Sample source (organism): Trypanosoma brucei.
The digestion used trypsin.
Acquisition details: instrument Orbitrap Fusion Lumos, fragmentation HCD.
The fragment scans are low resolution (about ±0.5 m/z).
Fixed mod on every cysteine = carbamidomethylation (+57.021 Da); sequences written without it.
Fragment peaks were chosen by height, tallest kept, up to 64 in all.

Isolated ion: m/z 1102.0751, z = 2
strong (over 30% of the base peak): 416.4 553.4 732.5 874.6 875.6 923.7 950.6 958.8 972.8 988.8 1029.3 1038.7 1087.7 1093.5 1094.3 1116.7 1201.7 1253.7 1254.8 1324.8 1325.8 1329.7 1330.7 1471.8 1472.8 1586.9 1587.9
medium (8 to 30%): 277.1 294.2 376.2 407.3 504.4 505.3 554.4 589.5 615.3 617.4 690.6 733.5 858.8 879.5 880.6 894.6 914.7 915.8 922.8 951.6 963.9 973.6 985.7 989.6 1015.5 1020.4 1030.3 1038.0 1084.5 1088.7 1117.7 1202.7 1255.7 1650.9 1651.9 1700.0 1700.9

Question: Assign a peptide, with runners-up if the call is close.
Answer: KVFEIDFAHNQPSHHGVIK
Probability: 99%
Also possible: none in contention

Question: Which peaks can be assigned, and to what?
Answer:
mz,ion
416.4,y(4)
504.4,b(4)
553.4,y(5)
554.4,y(5) M+1
589.5,a(5)
617.4,b(5)
690.6,y(6)
732.5,b(6)
733.5,b(6) M+1
874.6,y(8)
875.6,y(8) M+1
879.5,b(7)
894.6,b(15) 2+
950.6,b(8)
951.6,b(8) M+1
972.8,b(17) 2+
985.7,y(9)-NH3
988.8,y(17) 2+
1029.3,b(18) 2+ or y(18)-H2O 2+
1087.7,b(9)
1088.7,b(9) M+1
1093.5,p-H2O 2+
1116.7,y(10)
1117.7,y(10) M+1
1201.7,b(10)
1202.7,b(10) M+1
1253.7,y(11)
1254.8,y(11) M+1
1324.8,y(12)
1325.8,y(12) M+1
1329.7,b(11)
1330.7,b(11) M+1
1471.8,y(13)
1472.8,y(13) M+1
1586.9,y(14)
1587.9,y(14) M+1
1650.9,b(14)
1651.9,b(14) M+1
1700.0,y(15)
1700.9,y(15) M+1

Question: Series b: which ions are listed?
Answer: b4, b5, b6, b7, b8, b9, b10, b11, b14, b15 and b17.

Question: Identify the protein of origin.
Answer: Acetyl-CoA carboxylase, putative (Tb08.10K10.720, Q57YR7), residues 875 to 893.

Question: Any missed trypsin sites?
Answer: It contains 1, located after K1.

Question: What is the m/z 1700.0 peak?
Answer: That's y(15) at m/z 1700.0, in other words the last 15 residues (IDFAHNQPSHHGVIK), charge 1+.